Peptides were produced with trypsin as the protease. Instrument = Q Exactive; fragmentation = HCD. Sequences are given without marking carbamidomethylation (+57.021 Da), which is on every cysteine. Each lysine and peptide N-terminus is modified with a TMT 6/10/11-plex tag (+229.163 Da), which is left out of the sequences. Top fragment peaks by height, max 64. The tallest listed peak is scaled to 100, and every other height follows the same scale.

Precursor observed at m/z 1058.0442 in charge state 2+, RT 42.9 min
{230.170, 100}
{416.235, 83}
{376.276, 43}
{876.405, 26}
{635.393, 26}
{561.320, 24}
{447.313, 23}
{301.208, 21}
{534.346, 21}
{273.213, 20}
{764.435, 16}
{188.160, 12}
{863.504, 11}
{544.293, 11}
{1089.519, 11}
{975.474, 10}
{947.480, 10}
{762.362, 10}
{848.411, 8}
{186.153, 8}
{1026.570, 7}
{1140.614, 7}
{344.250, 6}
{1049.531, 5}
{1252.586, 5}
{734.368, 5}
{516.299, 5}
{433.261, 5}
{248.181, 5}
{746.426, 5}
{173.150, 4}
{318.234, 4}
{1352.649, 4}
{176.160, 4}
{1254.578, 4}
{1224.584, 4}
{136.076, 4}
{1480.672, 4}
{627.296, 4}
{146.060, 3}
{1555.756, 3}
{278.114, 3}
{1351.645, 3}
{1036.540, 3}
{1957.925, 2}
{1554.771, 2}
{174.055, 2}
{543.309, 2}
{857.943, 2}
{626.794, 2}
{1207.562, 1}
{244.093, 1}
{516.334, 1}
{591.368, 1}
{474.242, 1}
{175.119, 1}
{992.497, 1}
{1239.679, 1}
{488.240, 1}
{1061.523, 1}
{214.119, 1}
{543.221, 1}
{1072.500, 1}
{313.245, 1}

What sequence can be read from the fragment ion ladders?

For the precursor at m/z 1058.0442 in charge state 2+, the neutral mass is 2114.074 Da.

y ions: C-terminus first, starting mass water plus a proton (19.018):
y1 376.276: +357.258 = K(+229.16)
y2 447.313: +71.037 = A
y3 534.346: +87.033 = S
y4 635.393: +101.047 = T
y5 764.435: +129.042 = E
y6 863.504: +99.069 = V
y7 1026.570: +163.066 = Y
y8 1140.614: +114.044 = N
y9 1239.679: +99.065 = V
Subtract the last y ion from the whole peptide (MH+): 875.40 = an open gap

Stepping through the b ions from the N-terminus, beginning from a proton (1.007):
b1 301.208: +300.201 = A with the terminal +229.16
b2 416.235: +115.027 = D
b3 544.293: +128.058 = Q
b? 762.362: +218.069 = a gap, perhaps A + M(+15.99), or M + S
b? 876.405: +114.043 = N
b? 975.474: +99.069 = V
b? 1089.519: +114.045 = N
b? 1252.586: +163.067 = Y
b? 1351.645: +99.059 = V

These steps get as far as ADQ{218.069}NVNYVETSAK, leaving the gaps open.

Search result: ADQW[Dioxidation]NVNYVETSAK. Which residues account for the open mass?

The gap of 218.069 is W[Dioxidation], calculated 218.069.
Its calculated mass is 2114.069 Da, and the precursor gives 2114.074.

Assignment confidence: 90%
Matched peaks: imm. Y (136.076) | int(NV) (214.119) | intact tag (230.170) | int(DQ) (244.093) | a1 (273.213) | int(NY) (278.114) | b1 (301.208) | y1 (376.276) | b2 (416.235) | y2 (447.313) | a3 (516.299) | y3-H2O (516.334) | y3 (534.346) | b3 (544.293) | y4 (635.393) | a4 (734.368) | y5-H2O (746.426) | b4 (762.362) | y5 (764.435) | a5 (848.411) | y6 (863.504) | b5 (876.405) | a6 (947.480) | b6 (975.474) | y7 (1026.570) | prec-NH3^2 (1049.531) | a7 (1061.523) | b7-NH3 (1072.500) | b7 (1089.519) | y8 (1140.614) | a8 (1224.584) | y9 (1239.679) | b8 (1252.586) | b9 (1351.645) | b9 13C (1352.649) | y11-NH3 (1554.771)